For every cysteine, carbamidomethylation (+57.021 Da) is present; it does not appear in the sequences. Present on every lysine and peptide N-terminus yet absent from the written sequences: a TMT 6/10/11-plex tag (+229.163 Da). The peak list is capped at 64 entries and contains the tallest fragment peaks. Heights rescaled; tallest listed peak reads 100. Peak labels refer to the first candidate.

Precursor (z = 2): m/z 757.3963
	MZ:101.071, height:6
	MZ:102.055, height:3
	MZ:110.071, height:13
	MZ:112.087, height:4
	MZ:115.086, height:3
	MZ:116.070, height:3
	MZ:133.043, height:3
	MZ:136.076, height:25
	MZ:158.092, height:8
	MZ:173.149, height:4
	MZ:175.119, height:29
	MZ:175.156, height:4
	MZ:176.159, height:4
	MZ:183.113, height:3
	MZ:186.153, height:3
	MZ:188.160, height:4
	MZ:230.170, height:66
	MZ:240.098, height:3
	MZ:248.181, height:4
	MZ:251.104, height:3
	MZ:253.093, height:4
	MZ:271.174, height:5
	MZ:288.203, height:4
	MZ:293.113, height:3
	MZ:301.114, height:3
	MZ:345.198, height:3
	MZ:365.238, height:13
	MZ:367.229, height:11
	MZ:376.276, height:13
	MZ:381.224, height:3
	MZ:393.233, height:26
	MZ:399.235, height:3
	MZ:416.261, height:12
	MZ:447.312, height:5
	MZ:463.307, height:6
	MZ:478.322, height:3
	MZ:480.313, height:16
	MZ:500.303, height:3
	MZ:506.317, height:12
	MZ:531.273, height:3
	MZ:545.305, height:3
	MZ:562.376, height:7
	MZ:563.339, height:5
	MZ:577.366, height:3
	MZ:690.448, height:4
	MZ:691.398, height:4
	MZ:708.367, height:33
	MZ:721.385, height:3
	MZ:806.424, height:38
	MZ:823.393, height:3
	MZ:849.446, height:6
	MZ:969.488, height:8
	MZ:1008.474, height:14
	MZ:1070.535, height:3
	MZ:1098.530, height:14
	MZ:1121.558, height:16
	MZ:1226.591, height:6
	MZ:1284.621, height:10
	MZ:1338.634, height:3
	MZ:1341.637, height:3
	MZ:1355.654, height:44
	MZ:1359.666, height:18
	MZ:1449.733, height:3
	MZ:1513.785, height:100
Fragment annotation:
| m/z | ion |
|---|---|
| 175.119 | y(1) |
| 288.203 | y(2) |
| 416.261 | y(3) |
| 545.305 | y(4) |
| 708.367 | y(5) |
| 823.393 | y(6) |
| 1008.474 | y(8) |
| 1121.558 | y(9) |
| 393.233 | b(1) |
| 506.317 | b(2) |
| 563.339 | b(3) |
| 691.398 | b(4) |
| 806.424 | b(5) |
| 969.488 | b(6) |
| 1098.530 | b(7) |
| 1226.591 | b(8) |
| 158.092 | y(1)-NH3 |
| 271.174 | y(2)-NH3 |
| 399.235 | y(3)-NH3 |
| 365.238 | a(1) |
| 478.322 | a(2) |
| 1070.535 | a(7) |
| 1513.785 | precursor |
| 293.113 | int. YE |
| 301.114 | int. GQD |
| 101.071 | imm(Q) |
| 102.055 | imm(E) |
| 112.087 | imm(R-NH3) |
| 136.076 | imm(Y) |
| 230.170 | cleaved tag |
ID: YLGQDYEQLR, 99%
Calculated mass: 1512.7775 Da; Taxon: Homo sapiens; Measured neutral mass: 1512.778 Da; Residues whose order the peaks leave open: none

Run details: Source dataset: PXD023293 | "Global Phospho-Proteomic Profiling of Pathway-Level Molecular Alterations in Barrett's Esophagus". In terms of species, the sample is from Homo sapiens. Experimental condition: material: esophageal biopsy; multiplexed: Barrett's esophagus, paired adjacent normal and non-Barrett's control biopsies. Protein cleavage by trypsin. MS instrument: Q Exactive HF-X. Peaks come from MaxQuant's processed lists, in which most multiply charged fragments are given as 1+.